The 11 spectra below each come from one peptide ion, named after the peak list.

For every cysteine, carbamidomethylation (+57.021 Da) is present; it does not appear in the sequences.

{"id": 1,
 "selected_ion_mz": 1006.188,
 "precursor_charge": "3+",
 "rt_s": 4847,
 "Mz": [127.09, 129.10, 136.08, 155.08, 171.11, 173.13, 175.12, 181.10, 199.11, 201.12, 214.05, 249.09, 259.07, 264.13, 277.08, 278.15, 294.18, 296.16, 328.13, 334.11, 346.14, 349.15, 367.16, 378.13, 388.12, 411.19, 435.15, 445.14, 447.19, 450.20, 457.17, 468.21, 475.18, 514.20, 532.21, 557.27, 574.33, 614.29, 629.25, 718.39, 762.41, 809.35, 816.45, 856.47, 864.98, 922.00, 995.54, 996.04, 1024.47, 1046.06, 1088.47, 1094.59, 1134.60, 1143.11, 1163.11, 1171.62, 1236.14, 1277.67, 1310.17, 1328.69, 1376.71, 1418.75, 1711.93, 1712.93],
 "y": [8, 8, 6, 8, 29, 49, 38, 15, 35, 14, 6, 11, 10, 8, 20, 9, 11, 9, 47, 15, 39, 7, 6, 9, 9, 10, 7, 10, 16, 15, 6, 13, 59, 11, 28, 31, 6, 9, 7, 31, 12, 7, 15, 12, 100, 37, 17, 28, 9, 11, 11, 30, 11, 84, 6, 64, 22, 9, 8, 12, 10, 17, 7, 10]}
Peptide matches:
- SLPTM[Oxidation]EGPPTFNPPVPYFGRLQGGLTAR (90%)
Peak labels: y1 at 175.12; y6 at 574.33; y13^2+ at 718.39; y15^2+ at 816.45; y16^2+ at 864.98; y17^2+ at 922.00; y18^2+ at 995.54; y19^2+ at 1046.06; y20^2+ at 1094.59; y21^2+ at 1143.11; y22^2+ at 1171.62; y23^2+ at 1236.14; b2 at 201.12; y13-17 at 1418.75; y16-17 at 1711.93; y16-17^2+ at 856.47; y21-17^2+ at 1134.60; y22-17^2+ at 1163.11; a2 at 173.13; internal-GP-28 at 127.09; internal-GP at 155.08; internal-GL at 171.11; internal-PT-18 at 181.10; internal-PT at 199.11; internal-TM[Oxidation] at 249.09; internal-M[Oxidation]E-18 at 259.07; internal-M[Oxidation]E at 277.08; internal-PPT-18 at 278.15; internal-PPV at 294.18; internal-PPT at 296.16; internal-PTM[Oxidation]-18 at 328.13; internal-M[Oxidation]EG at 334.11; internal-PTM[Oxidation] at 346.14; internal-TM[Oxidation]E at 378.13; internal-TM[Oxidation]EG at 435.15; internal-PTM[Oxidation]E at 475.18; internal-PTM[Oxidation]EG at 532.21; internal-PPTFN at 557.27; internal-PTM[Oxidation]EGP at 629.25; Y immonium at 136.08; y18^2+ 13C at 996.04; y16-17 13C at 1712.93

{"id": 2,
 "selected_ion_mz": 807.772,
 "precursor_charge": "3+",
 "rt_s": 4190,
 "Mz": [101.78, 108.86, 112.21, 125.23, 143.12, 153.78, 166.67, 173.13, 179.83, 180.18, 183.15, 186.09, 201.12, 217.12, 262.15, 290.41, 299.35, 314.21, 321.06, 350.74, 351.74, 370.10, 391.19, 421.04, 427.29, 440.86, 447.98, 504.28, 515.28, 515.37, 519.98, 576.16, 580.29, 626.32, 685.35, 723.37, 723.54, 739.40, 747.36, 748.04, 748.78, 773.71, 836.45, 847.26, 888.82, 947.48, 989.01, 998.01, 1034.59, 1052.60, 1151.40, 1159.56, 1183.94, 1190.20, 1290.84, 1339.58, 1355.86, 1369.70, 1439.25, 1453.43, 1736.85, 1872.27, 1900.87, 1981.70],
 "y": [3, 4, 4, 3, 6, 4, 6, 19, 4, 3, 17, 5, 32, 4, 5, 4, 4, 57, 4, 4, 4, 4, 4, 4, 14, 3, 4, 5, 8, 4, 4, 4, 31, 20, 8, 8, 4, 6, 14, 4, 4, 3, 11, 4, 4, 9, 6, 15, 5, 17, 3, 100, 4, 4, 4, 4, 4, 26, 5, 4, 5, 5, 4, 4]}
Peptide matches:
- TVLLPETLGQPLPDTVQDLESR (90%)
Peak labels: y2 at 262.15; y3 at 391.19; y4 at 504.28; y6 at 747.36; y8 at 947.48; y10 at 1159.56; y10^2+ at 580.29; y12 at 1369.70; y12^2+ at 685.35; y18^2+ at 998.01; b2 at 201.12; b3 at 314.21; b4 at 427.29; b10 at 1052.60; y18-18^2+ at 989.01; b10-18 at 1034.59; a2 at 173.13; internal-GQ at 186.09; internal-PETLGQ at 626.32

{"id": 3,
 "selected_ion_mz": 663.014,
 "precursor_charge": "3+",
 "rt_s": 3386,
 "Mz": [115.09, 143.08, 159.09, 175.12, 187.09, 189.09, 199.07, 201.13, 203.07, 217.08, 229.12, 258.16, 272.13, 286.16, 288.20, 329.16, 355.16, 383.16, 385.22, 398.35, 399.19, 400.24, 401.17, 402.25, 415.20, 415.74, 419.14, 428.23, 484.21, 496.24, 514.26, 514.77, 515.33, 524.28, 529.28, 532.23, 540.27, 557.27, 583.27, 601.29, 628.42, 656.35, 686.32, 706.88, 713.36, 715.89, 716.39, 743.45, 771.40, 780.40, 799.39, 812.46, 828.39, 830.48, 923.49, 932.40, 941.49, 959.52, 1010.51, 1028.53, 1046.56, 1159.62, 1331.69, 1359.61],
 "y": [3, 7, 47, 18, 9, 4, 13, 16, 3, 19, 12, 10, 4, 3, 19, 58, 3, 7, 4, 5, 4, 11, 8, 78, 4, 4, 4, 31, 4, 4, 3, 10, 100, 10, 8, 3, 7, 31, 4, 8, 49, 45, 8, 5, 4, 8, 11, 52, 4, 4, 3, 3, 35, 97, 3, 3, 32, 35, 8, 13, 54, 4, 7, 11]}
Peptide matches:
- AAWVEVGDISESDLLNLR (99%)
Peak labels: y1 at 175.12; y2 at 288.20; y3 at 402.25; y4 at 515.33; y5 at 628.42; y6 at 743.45; y7 at 830.48; y7^2+ at 415.74; y8 at 959.52; y9 at 1046.56; y12 at 1331.69; y13^2+ at 715.89; y14^2+ at 780.40; b2 at 143.08; b3 at 329.16; b4 at 428.23; b5 at 557.27; b6 at 656.35; b7 at 713.36; b8 at 828.39; b9 at 941.49; b13 at 1359.61; y3-17 at 385.22; y9-18 at 1028.53; y9-18^2+ at 514.77; y13-18^2+ at 706.88; y14-18^2+ at 771.40; b10-18 at 1010.51; a2 at 115.09; a4 at 400.24; a5 at 529.28; internal-SE-28 at 189.09; internal-SE-18 at 199.07; internal-IS at 201.13; internal-SD at 203.07; internal-SE at 217.08; internal-VE at 229.12; internal-WV-28 at 258.16; internal-VGD at 272.13; internal-WV at 286.16; internal-EVGD at 401.17; internal-WVE at 415.20; internal-SESD at 419.14; W immonium at 159.09; y13^2+ 13C at 716.39

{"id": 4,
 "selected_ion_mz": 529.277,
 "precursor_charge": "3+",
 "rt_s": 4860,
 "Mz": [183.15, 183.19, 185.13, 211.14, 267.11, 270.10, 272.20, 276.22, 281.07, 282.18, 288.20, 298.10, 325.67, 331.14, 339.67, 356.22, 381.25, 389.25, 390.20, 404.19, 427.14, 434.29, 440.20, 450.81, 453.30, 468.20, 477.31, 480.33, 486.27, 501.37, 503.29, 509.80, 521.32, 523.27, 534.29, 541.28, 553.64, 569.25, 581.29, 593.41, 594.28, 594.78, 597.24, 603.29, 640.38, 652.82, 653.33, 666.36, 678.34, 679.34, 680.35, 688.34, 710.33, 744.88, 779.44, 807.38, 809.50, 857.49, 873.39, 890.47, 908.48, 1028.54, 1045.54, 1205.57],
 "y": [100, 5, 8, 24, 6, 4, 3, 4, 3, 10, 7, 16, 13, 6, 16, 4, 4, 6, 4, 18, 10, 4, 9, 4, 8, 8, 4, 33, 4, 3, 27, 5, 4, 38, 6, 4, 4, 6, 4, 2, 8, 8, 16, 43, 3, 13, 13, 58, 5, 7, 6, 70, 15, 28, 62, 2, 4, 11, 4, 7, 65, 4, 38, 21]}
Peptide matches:
- PIAVCHELYNTIR (99%)
Peak labels: y2 at 288.20; y3 at 389.25; y4 at 503.29; y5 at 666.36; y6 at 779.44; y7 at 908.48; y8 at 1045.54; y8^2+ at 523.27; y9 at 1205.57; y9^2+ at 603.29; y10^2+ at 652.82; y11^2+ at 688.34; y12^2+ at 744.88; b2 at 211.14; b3 at 282.18; b4 at 381.25; b5 at 541.28; b6 at 678.34; b6^2+ at 339.67; b7 at 807.38; b7^2+ at 404.19; y4-17 at 486.27; y7-18 at 890.47; y9-17^2+ at 594.78; y11-18^2+ at 679.34; a2 at 183.15; internal-IA at 185.13; internal-HE at 267.11; internal-CH-28 at 270.10; internal-CH at 298.10; internal-AVC at 331.14; internal-CHE at 427.14; internal-AVCH at 468.20; y10^2+ 13C at 653.33

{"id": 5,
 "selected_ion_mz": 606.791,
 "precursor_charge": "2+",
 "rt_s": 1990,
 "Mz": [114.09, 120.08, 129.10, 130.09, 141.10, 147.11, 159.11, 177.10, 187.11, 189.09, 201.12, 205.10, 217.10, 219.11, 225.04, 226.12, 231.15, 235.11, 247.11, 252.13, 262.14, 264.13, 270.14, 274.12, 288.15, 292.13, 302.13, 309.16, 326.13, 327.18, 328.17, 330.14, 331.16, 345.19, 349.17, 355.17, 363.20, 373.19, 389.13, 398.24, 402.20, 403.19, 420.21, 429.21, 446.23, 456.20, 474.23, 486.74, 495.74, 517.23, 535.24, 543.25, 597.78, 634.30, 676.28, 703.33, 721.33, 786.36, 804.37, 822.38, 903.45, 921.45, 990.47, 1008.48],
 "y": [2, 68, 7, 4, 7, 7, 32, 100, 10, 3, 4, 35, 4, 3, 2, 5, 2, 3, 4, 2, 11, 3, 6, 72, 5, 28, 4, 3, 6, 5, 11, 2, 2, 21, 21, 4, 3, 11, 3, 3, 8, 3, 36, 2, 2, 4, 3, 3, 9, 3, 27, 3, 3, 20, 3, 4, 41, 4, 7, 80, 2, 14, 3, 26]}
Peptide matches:
- GFSVTSVDASDK (99%)
Peak labels: y1 at 147.11; y2 at 262.14; y3 at 349.17; y4 at 420.21; y5 at 535.24; y6 at 634.30; y7 at 721.33; y8 at 822.38; y9 at 921.45; y10 at 1008.48; b2 at 205.10; b3 at 292.13; y1-18 at 129.10; y1-17 at 130.09; y3-18 at 331.16; y4-18 at 402.20; y4-17 at 403.19; y5-18 at 517.23; y7-18 at 703.33; y8-18 at 804.37; y9-18 at 903.45; y10-18 at 990.47; y10-18^2+ at 495.74; b3-18 at 274.12; b4-18 at 373.19; a2 at 177.10; a3 at 264.13; prec-18^2+ at 597.78; internal-SV-28 at 159.11; internal-SV at 187.11; internal-TS at 189.09; internal-VT at 201.12; internal-FS-18 at 217.10; internal-FS at 235.11; internal-SVT-18 at 270.14; internal-SVT at 288.15; internal-SVD at 302.13; internal-DASD at 389.13; F immonium at 120.08

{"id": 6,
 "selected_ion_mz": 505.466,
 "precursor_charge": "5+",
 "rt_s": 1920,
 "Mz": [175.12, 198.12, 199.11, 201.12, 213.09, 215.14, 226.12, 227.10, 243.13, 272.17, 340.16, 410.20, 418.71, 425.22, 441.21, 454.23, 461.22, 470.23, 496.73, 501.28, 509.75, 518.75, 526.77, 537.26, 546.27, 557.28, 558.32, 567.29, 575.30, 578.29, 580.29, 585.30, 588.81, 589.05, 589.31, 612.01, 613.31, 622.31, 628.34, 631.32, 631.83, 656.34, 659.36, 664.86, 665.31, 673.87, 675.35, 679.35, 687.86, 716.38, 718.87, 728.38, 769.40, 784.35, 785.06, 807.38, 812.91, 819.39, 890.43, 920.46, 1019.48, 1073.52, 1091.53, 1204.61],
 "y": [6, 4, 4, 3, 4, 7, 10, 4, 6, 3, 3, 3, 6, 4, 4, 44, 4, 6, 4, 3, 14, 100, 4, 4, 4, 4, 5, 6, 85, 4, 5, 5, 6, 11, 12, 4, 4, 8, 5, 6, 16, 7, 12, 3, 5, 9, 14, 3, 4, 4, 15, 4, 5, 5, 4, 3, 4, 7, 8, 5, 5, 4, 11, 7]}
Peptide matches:
- AVGNLRKCSTSSLLEACTFRRP (99%)
Peak labels: y2 at 272.17; y6^2+ at 418.71; y7^2+ at 454.23; y8^2+ at 518.75; y9^2+ at 575.30; y10^2+ at 631.83; y11^2+ at 675.35; y12^2+ at 718.87; y13^2+ at 769.40; y14^2+ at 812.91; y20^3+ at 785.06; b12^2+ at 631.32; b13^2+ at 687.86; b21^2+ at 1204.61; y4-17 at 558.32; y5-17 at 659.36; y6-17 at 819.39; y6-17^2+ at 410.20; y7-17 at 890.43; y8-17 at 1019.48; y8-18^2+ at 509.75; b12-18^2+ at 622.31; b13-17^2+ at 679.35; internal-SL at 201.12; internal-LE-28 at 215.14; internal-LE at 243.13

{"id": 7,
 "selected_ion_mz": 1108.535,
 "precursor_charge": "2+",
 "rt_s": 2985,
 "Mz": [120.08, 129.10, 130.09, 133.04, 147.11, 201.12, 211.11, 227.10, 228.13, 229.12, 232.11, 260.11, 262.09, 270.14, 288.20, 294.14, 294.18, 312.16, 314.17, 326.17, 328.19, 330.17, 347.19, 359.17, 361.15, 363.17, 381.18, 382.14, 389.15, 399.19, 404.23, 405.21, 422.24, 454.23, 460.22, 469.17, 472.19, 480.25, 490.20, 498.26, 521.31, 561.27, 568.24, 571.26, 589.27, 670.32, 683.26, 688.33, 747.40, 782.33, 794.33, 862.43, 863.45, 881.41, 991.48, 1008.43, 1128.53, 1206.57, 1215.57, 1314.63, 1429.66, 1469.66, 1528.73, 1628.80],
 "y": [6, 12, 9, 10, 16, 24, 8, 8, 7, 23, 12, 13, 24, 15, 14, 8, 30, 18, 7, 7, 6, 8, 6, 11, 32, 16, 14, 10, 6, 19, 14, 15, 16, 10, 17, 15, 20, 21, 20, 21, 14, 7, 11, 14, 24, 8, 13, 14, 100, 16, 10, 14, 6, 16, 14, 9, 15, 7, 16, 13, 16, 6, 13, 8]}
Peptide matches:
- EVTCVVVDVSHEDPEVQFK (99%)
Peak labels: y1 at 147.11; y2 at 294.18; y3 at 422.24; y4 at 521.31; y6 at 747.40; y7 at 862.43; y8 at 991.48; y9 at 1128.53; y10 at 1215.57; y11 at 1314.63; y12 at 1429.66; y13 at 1528.73; b2 at 229.12; b3 at 330.17; b4 at 490.20; b5 at 589.27; b6 at 688.33; b13 at 1469.66; y1-18 at 129.10; y1-17 at 130.09; y3-18 at 404.23; y3-17 at 405.21; b2-18 at 211.11; b3-18 at 312.16; b4-18 at 472.19; b5-18 at 571.26; b6-18 at 670.32; a2 at 201.12; a5 at 561.27; internal-PE at 227.10; internal-VQ at 228.13; internal-CV-28 at 232.11; internal-CV at 260.11; internal-TC at 262.09; internal-VVD at 314.17; internal-PEV at 326.17; internal-CVV at 359.17; internal-VTC at 361.15; internal-HED at 382.14; internal-PEVQ at 454.23; internal-VTCV at 460.22; internal-SHED at 469.17; F immonium at 120.08; C(cam) immonium at 133.04

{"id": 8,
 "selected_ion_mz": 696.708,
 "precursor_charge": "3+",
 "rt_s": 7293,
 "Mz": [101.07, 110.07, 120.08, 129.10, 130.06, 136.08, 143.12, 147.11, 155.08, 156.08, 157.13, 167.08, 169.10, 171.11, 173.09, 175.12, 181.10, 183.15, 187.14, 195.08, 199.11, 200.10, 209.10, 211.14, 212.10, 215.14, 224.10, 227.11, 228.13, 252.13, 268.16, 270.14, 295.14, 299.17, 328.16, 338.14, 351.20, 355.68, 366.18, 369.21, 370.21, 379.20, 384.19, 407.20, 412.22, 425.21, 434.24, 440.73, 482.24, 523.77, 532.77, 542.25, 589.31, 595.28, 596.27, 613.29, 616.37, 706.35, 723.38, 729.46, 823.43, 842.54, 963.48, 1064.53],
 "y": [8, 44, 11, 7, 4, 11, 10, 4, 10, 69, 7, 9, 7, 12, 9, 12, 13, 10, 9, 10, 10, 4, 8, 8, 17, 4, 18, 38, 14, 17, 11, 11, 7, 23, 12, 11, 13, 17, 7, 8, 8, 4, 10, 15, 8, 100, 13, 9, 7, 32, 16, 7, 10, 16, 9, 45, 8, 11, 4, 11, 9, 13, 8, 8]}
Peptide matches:
- NPTASAAPLGTTLAVQAVPTAH (90%)
Peak labels: y1 at 156.08; y2 at 227.11; y3 at 328.16; y4 at 425.21; y7 at 723.38; b2 at 212.10; b4 at 384.19; b6 at 542.25; b7 at 613.29; b9 at 823.43; y2-18 at 209.10; y4-18 at 407.20; y7-17 at 706.35; b2-17 at 195.08; b3-18 at 295.14; b4-18 at 366.18; b7-18 at 595.28; b7-17 at 596.27; b11-18 at 963.48; b12-18 at 1064.53; internal-LG-28 at 143.12; internal-TA-18 at 155.08; internal-AP at 169.10; internal-LG at 171.11; internal-TA at 173.09; internal-PT-18 at 181.10; internal-PL-28 at 183.15; internal-TL-28 at 187.14; internal-PT at 199.11; internal-QA at 200.10; internal-PL at 211.14; internal-TL at 215.14; internal-VQ at 228.13; internal-PTA-18 at 252.13; internal-PLG at 268.16; internal-PTA at 270.14; internal-AVQ at 299.17; internal-PLGT at 369.21; internal-AVQA at 370.21; Q immonium at 101.07; H immonium at 110.07

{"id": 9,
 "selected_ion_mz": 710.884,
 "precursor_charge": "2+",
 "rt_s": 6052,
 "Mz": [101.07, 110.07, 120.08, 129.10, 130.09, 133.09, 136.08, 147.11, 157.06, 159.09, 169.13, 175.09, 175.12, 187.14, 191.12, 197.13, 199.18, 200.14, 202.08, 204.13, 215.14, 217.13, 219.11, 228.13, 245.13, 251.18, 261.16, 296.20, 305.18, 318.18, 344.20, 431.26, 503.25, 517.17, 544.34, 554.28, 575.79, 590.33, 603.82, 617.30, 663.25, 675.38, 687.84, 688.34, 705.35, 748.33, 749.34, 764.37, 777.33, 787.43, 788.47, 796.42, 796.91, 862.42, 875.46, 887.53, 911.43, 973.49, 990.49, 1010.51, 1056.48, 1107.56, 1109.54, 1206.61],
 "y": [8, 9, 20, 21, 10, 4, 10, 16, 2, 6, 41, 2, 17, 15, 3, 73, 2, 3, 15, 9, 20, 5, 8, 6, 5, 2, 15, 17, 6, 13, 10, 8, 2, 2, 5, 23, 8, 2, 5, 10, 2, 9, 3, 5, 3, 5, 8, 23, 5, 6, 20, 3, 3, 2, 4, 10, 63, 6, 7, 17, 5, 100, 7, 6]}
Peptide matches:
- ITVPVFFNQAER (99%)
Peak labels: y1 at 175.12; y4 at 503.25; y5 at 617.30; y6 at 764.37; y7 at 911.43; y8 at 1010.51; y9 at 1107.56; y9^2+ at 554.28; y10 at 1206.61; y10^2+ at 603.82; b2 at 215.14; b2-18 at 197.13; b3-18 at 296.20; a2 at 187.14; internal-PVF at 344.20; Q immonium at 101.07; F immonium at 120.08

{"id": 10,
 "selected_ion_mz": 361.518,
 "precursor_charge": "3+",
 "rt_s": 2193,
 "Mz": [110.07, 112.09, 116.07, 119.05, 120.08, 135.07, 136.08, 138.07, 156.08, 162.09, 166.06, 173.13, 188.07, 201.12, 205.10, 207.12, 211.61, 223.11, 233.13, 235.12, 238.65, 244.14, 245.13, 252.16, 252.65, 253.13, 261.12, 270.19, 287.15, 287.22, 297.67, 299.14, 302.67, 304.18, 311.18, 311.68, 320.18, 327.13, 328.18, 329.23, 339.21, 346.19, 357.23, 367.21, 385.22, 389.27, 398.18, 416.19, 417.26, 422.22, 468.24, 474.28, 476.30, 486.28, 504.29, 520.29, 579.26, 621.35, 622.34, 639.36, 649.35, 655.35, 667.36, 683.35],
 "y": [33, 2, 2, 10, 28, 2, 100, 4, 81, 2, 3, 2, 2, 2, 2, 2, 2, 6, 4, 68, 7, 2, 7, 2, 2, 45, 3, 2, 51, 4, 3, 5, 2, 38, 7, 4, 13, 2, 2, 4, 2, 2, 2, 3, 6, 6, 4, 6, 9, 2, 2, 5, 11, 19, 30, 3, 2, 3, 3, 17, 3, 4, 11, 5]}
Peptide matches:
- FRLSYYPH (99%)
Peak labels: y1 at 156.08; y2 at 253.13; y3 at 416.19; y4 at 579.26; y7^2+ at 468.24; b2 at 304.18; b3 at 417.26; b4 at 504.29; b4^2+ at 252.65; b5 at 667.36; y1-18 at 138.07; y2-18 at 235.12; y3-18 at 398.18; b2-17 at 287.15; b4-18 at 486.28; b5-18 at 649.35; a3 at 389.27; a4 at 476.30; a5 at 639.36; internal-LS-28 at 173.13; internal-LS at 201.12; internal-YP-28 at 233.13; internal-YP at 261.12; internal-RL at 270.19; internal-YY-28 at 299.14; internal-YY at 327.13; internal-RLS-18 at 339.21; internal-RLS at 357.23; internal-RLSY at 520.29; H immonium at 110.07; R-17 immonium at 112.09; F immonium at 120.08; Y immonium at 136.08

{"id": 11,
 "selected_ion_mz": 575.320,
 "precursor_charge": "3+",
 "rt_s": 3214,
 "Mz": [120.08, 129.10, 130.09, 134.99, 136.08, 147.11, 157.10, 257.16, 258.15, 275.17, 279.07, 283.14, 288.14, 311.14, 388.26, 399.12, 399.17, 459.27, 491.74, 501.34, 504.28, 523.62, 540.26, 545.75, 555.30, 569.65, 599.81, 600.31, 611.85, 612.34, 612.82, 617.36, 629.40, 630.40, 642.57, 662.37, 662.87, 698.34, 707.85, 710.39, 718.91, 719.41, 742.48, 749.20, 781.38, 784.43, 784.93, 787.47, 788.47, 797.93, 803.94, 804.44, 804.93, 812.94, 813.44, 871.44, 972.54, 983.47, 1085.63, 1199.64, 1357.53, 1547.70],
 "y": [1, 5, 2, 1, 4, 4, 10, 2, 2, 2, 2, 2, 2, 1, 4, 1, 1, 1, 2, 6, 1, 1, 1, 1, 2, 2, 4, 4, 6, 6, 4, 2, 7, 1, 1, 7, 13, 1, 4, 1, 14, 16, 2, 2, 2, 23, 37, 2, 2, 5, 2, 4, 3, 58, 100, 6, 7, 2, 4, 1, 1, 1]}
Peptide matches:
- VGMLTHLDDLQLIQK (99%)
Peak labels: y1 at 147.11; y2 at 275.17; y3 at 388.26; y4 at 501.34; y5 at 629.40; y6 at 742.48; y8 at 972.54; y9 at 1085.63; y10^2+ at 611.85; y11^2+ at 662.37; y12^2+ at 718.91; y13^2+ at 784.43; y14^2+ at 812.94; b2 at 157.10; b3 at 288.14; b9^2+ at 491.74; y1-17 at 130.09; y2-18 at 257.16; y2-17 at 258.15; y14-18^2+ at 803.94; a2 at 129.10; prec-17^3+ at 569.65; y10^2+ 13C at 612.34; y12^2+ 13C at 719.41; y13^2+ 13C at 784.93; y14^2+ 13C at 813.44

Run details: The sample comes from Homo sapiens. How were the ions fragmented? By HCD.